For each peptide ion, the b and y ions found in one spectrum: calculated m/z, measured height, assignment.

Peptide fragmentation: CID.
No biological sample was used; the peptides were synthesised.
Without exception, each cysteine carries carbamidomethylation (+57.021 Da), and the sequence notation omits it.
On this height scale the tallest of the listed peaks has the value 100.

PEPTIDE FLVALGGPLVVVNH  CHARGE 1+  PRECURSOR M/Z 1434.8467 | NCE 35
- 967.598 | 100 "b10"
- 1066.666 | 75 "b11"
- 891.505 | 63 "y9"
- 868.529 | 49 "b9"
- 1075.626 | 34 "y11"
- 1004.589 | 32 "y10"
- 1165.734 | 32 "b12"
- 834.483 | 29 "y8"
- 777.462 | 29 "y7"
- 755.445 | 23 "b8"
- 1279.777 | 22 "b13"
- 1174.694 | 21 "y12"
- 658.392 | 12 "b7"
- 567.325 | 8 "y5"
- 601.371 | 7 "b6"
- 468.257 | 7 "y4"
- 544.349 | 6 "b5"
- 680.409 | 3 "y6"
- 1287.778 | 2 "y13"
- 431.265 | 1 "b4"

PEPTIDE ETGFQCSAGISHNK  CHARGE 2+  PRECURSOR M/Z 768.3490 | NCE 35
- 485.247 | 100 "y4"
- 973.452 | 94 "y9"
- 653.304 | 91 "y12^2"
- 655.352 | 64 "y6"
- 813.421 | 60 "y8"
- 703.828 | 46 "y13^2"
- 1101.511 | 34 "y10"
- 726.389 | 32 "y7"
- 598.331 | 20 "y5"
- 1051.451 | 20 "b10"
- 261.156 | 20 "y2"
- 624.793 | 20 "y11^2"
- 398.215 | 17 "y3"
- 1275.542 | 14 "b12"
- 695.296 | 10 "b13^2"
- 1389.585 | 9 "b13"
- 1305.600 | 8 "y12"
- 638.275 | 8 "b12^2"
- 723.277 | 8 "b6"
- 563.246 | 7 "b5"
- 551.259 | 7 "y10^2"
- 938.367 | 7 "b9"
- 881.346 | 7 "b8"
- 407.214 | 5 "y8^2"
- 435.187 | 4 "b4"
- 1138.483 | 4 "b11"
- 1248.579 | 4 "y11"
- 487.230 | 3 "y9^2"
- 810.309 | 3 "b7"
- 288.119 | 2 "b3"
- 231.098 | 1 "b2"
- 1406.648 | 1 "y13"

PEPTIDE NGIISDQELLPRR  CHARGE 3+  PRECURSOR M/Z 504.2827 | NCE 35
- 613.846 | 100 "y10^2"
- 557.304 | 21 "y9^2"
- 285.156 | 18 "b3"
- 670.388 | 8 "y11^2"
- 513.788 | 3 "y8^2"
- 398.240 | 3 "b4"
- 698.899 | 2 "y12^2"
- 485.272 | 2 "b5"
- 172.072 | 2 "b2"
- 271.182 | 1 "y4^2"
- 456.275 | 1 "y7^2"
- 214.640 | 1 "y3^2"
- 654.441 | 1 "y5"
- 600.299 | 1 "b6"
- 728.357 | 1 "b7"
- 327.724 | 1 "y5^2"
- 428.273 | 1 "y3"
- 175.119 | 1 "y1"
- 668.865 | 1 "b12^2"
- 392.245 | 1 "y6^2"
- 541.357 | 1 "y4"
- 970.484 | 1 "b9"
- 911.542 | 1 "y7"
- 331.220 | 1 "y2"
- 166.114 | 1 "y2^2"

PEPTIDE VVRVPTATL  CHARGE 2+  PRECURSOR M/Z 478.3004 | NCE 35
- 412.753 | 100 "b8^2"
- 723.451 | 26 "b7"
- 233.150 | 15 "y2"
- 824.499 | 13 "b8"
- 454.314 | 11 "b4"
- 757.457 | 9 "y7"
- 502.287 | 9 "y5"
- 355.245 | 6 "b3"
- 601.356 | 6 "y6"
- 652.414 | 5 "b6"
- 199.144 | 2 "b2"
- 304.187 | 2 "y3"
- 362.229 | 2 "b7^2"
- 551.366 | 1 "b5"
- 405.234 | 1 "y4"
- 428.766 | 1 "y8^2"
- 856.525 | 1 "y8"
- 326.711 | 1 "b6^2"
- 379.232 | 1 "y7^2"
- 276.187 | 1 "b5^2"

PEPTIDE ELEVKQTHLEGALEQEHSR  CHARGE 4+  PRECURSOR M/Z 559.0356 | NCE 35
- 539.798 | 100 "b9^2"
- 528.253 | 69 "y4"
- 634.815 | 67 "y11^2"
- 399.210 | 66 "y3"
- 513.752 | 56 "y9^2"
- 656.311 | 50 "y5"
- 578.273 | 46 "y10^2"
- 789.412 | 41 "b14^2"
- 545.601 | 37 "y14^3"
- 469.232 | 37 "y12^3"
- 569.297 | 32 "b15^3"
- 262.151 | 27 "y2"
- 262.456 | 27 "y6^3"
- 502.915 | 27 "y13^3"
- 483.256 | 21 "b8^2"
- 483.596 | 21 "b13^3"
- 785.354 | 21 "y6"
- 328.659 | 18 "y5^2"
- 243.134 | 17 "b2"
- 724.891 | 16 "b13^2"
- 449.723 | 15 "y7^2"
- 668.349 | 14 "b12^2"
- 200.109 | 14 "y3^2"
- 604.320 | 14 "b10^2"
- 423.546 | 13 "y11^3"
- 687.008 | 11 "b18^3"
- 702.031 | 11 "y18^3"
- 753.868 | 11 "y13^2"
- 853.441 | 10 "b15^2"
- 703.345 | 10 "y12^2"
- 372.177 | 9 "b3"
- 898.438 | 8 "y7"
- 393.180 | 7 "y6^2"
- 817.898 | 6 "y14^2"
- 175.119 | 5 "y1"
- 471.245 | 5 "b4"
- 1026.496 | 5 "y9"
- 657.997 | 4 "b17^3"
- 526.611 | 4 "b14^3"
- 965.505 | 4 "b8"
- 300.151 | 3 "y7^3"
- 300.174 | 3 "b5^2"
- 612.311 | 3 "b16^3"
- 264.630 | 3 "y4^2"
- 727.398 | 3 "b6"
- 917.963 | 3 "b16^2"
- 445.902 | 2 "b12^3"
- 485.241 | 2 "y8^2"
- 881.945 | 2 "y15^2"
- 632.830 | 2 "b11^2"
- 828.446 | 2 "b7"
- 599.340 | 2 "b5"
- 403.215 | 2 "b10^3"
- 1155.539 | 1 "y10"
- 1078.589 | 1 "b9"
- 364.203 | 1 "b6^2"
- 969.475 | 1 "y8"
- 1207.632 | 1 "b10"
- 360.201 | 1 "b9^3"
- 322.507 | 1 "b8^3"
- 422.223 | 1 "b11^3"
- 385.851 | 1 "y10^3"
- 1335.690 | 1 "b12"
- 931.479 | 1 "y16^2"
- 1030.008 | 1 "b18^2"
- 996.001 | 1 "y17^2"
- 1268.623 | 1 "y11"
- 986.492 | 1 "b17^2"
- 1264.653 | 1 "b11"
- 1052.543 | 1 "y18^2"
- 1405.682 | 1 "y12"
- 1577.817 | 1 "b14"
- 1448.774 | 1 "b13"
- 176.756 | 1 "y4^3"

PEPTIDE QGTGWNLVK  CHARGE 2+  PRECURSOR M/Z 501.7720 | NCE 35
- 473.308 | 100 "y4"
- 716.409 | 29 "y6"
- 246.181 | 29 "y2"
- 659.388 | 26 "y5"
- 147.113 | 17 "y1"
- 409.232 | 16 "y7^2"
- 359.265 | 15 "y3"
- 817.457 | 12 "y7"
- 856.431 | 10 "b8"
- 186.087 | 5 "b2"
- 874.478 | 5 "y8"
- 757.363 | 5 "b7"
- 287.135 | 3 "b3"
- 437.743 | 2 "y8^2"
- 358.708 | 2 "y6^2"
- 530.236 | 1 "b5"
- 344.156 | 1 "b4"
- 644.279 | 1 "b6"
- 330.197 | 1 "y5^2"
- 237.158 | 1 "y4^2"

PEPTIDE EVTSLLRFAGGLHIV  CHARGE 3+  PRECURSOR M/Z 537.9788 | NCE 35
- 595.356 | 100 "y6"
- 485.285 | 29 "y9^2"
- 641.885 | 29 "y12^2"
- 692.409 | 26 "y13^2"
- 598.369 | 17 "y11^2"
- 509.290 | 12 "b9^2"
- 813.462 | 10 "y8"
- 666.393 | 9 "y7"
- 298.182 | 7 "y6^2"
- 481.313 | 5 "y4"
- 407.235 | 5 "y8^2"
- 643.366 | 4 "b6"
- 368.229 | 4 "y3"
- 333.700 | 3 "y7^2"
- 400.237 | 3 "b7^2"
- 229.118 | 3 "b2"
- 541.827 | 3 "y10^2"
- 473.771 | 3 "b8^2"
- 747.925 | 2 "b14^2"
- 231.170 | 2 "y2"
- 691.383 | 1 "b13^2"
- 269.671 | 1 "y5^2"
- 566.311 | 1 "b11^2"
- 330.166 | 1 "b3"
- 799.467 | 1 "b7"
- 530.282 | 1 "b5"
- 946.536 | 1 "b8"
- 622.854 | 1 "b12^2"
- 538.335 | 1 "y5"
- 1017.573 | 1 "b9"
- 241.160 | 1 "y4^2"
- 1131.616 | 1 "b11"
- 1074.594 | 1 "b10"

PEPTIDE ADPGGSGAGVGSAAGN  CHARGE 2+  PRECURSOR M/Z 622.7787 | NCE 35
- 769.348 | 100 "b10"
- 476.210 | 75 "y6"
- 613.258 | 62 "b8"
- 485.199 | 26 "b6"
- 760.358 | 22 "y10"
- 632.300 | 22 "y8"
- 1055.475 | 19 "b14"
- 398.167 | 17 "b5"
- 984.438 | 14 "b13"
- 847.390 | 13 "y11"
- 575.278 | 11 "y7"
- 826.369 | 10 "b11"
- 542.221 | 10 "b7"
- 904.412 | 9 "y12"
- 670.279 | 9 "b9"
- 1112.497 | 8 "b15"
- 913.401 | 8 "b12"
- 341.146 | 7 "b4"
- 419.188 | 5 "y5"
- 703.337 | 5 "y9"
- 261.119 | 4 "y3"
- 332.156 | 4 "y4"
- 190.082 | 2 "y2"
- 1058.486 | 2 "y14"
- 284.124 | 1 "b3"
- 961.433 | 1 "y13"

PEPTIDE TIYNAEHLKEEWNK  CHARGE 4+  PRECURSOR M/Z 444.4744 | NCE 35
- 520.920 | 100 "y12^3"
- 215.139 | 19 "b2"
- 642.323 | 15 "y10^2"
- 699.344 | 13 "y11^2"
- 705.320 | 7 "y5"
- 278.477 | 5 "y6^3"
- 542.283 | 3 "y8^2"
- 606.804 | 3 "y9^2"
- 535.785 | 2 "b9^2"
- 473.753 | 2 "y7^2"
- 261.156 | 2 "y2"
- 543.595 | 1 "b13^3"
- 428.551 | 1 "y10^3"
- 417.211 | 1 "y6^2"
- 780.876 | 1 "y12^2"
- 361.858 | 1 "y8^3"
- 378.202 | 1 "b3"
- 576.278 | 1 "y4"
- 147.113 | 1 "y1"
- 563.282 | 1 "b5"
- 400.540 | 1 "b10^3"
- 447.235 | 1 "y3"
- 353.164 | 1 "y5^2"
- 492.245 | 1 "b4"
- 415.196 | 1 "b7^2"
- 357.526 | 1 "b9^3"
- 692.325 | 1 "b6"
- 471.738 | 1 "b8^2"
- 833.415 | 1 "y6"
- 316.171 | 1 "y7^3"
- 505.581 | 1 "b12^3"
- 600.306 | 1 "b10^2"
- 942.468 | 1 "b8"
- 946.499 | 1 "y7"
- 224.121 | 1 "y3^2"
- 131.081 | 1 "y2^2"
- 1083.558 | 1 "y8"
- 443.554 | 1 "b11^3"
- 829.384 | 1 "b7"
- 1070.563 | 1 "b9"

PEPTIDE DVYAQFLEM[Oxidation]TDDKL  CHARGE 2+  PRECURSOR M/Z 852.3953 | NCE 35
- 837.414 | 100 "b7"
- 745.348 | 99 "y12^2"
- 1127.529 | 92 "y9"
- 867.376 | 86 "y7"
- 786.848 | 80 "b13^2"
- 724.330 | 70 "b6"
- 980.461 | 67 "y8"
- 1113.492 | 66 "b9"
- 1444.594 | 62 "b12"
- 966.457 | 61 "b8"
- 591.298 | 54 "y5"
- 738.334 | 53 "y6"
- 1255.588 | 44 "y10"
- 449.203 | 43 "b4"
- 378.166 | 39 "b3"
- 577.262 | 36 "b5"
- 1214.540 | 34 "b10"
- 1326.625 | 33 "y11"
- 490.251 | 29 "y4"
- 1329.567 | 25 "b11"
- 375.224 | 14 "y3"
- 1489.688 | 10 "y12"
- 663.816 | 8 "y11^2"
- 260.197 | 8 "y2"
- 794.882 | 7 "y13^2"
- 628.297 | 6 "y10^2"
- 1572.689 | 6 "b13"
- 434.192 | 2 "y7^2"
- 564.268 | 1 "y9^2"

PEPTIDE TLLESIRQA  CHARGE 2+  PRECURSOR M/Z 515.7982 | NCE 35
- 816.457 | 100 "y7"
- 471.274 | 61 "b8^2"
- 703.373 | 60 "y6"
- 574.331 | 50 "y5"
- 215.139 | 49 "b2"
- 408.732 | 40 "y7^2"
- 457.266 | 34 "b4"
- 374.215 | 32 "y3"
- 813.483 | 31 "b7"
- 328.223 | 23 "b3"
- 487.299 | 19 "y4"
- 218.114 | 9 "y2"
- 657.382 | 8 "b6"
- 544.298 | 6 "b5"
- 465.274 | 3 "y8^2"
- 407.245 | 2 "b7^2"
- 244.153 | 1 "y4^2"
- 941.541 | 1 "b8"
- 929.541 | 1 "y8"
- 352.190 | 1 "y6^2"